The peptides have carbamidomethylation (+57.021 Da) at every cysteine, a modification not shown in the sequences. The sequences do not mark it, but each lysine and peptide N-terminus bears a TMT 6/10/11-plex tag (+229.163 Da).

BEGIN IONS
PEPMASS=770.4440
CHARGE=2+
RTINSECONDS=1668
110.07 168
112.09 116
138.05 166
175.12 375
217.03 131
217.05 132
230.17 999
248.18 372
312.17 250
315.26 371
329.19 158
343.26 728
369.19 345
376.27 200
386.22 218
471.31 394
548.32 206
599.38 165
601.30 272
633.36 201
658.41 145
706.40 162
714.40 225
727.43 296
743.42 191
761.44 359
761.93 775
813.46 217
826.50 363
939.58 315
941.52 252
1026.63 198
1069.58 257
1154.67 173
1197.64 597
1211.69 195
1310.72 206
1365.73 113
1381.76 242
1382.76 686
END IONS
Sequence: LQQQVLSQGPGR
Assignment confidence: very strong, 99%
PTMs: only the fixed ones | Precursor mass error: +0.2 ppm | Bond coverage: 10 of 11 | Protein: SIX homeobox 6 (Six6, D3ZCC7) | Protein positions: 192-203 | Taxon: Rattus norvegicus | Order not shown by the fragments: P10-G11
Ions assigned:
112.09  immonium R-NH3
175.12  y1
230.17  intact tag
312.17  y3-NH3
315.26  a1
329.19  y3
343.26  b1
369.19  y4-NH3
386.22  y4
471.31  b2
599.38  b3
601.30  y6
714.40  y7
727.43  b4
761.44  p-H2O++
761.93  p-NH3++
813.46  y8
826.50  b5
939.58  b6
941.52  y9
1026.63  b7
1069.58  y10
1154.67  b8
1197.64  y11
1211.69  b9

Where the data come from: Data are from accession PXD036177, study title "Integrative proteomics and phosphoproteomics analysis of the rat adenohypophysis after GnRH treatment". Species: Rattus norvegicus. Protein cleavage by trypsin. Instrument: Q Exactive HF; fragmentation: HCD.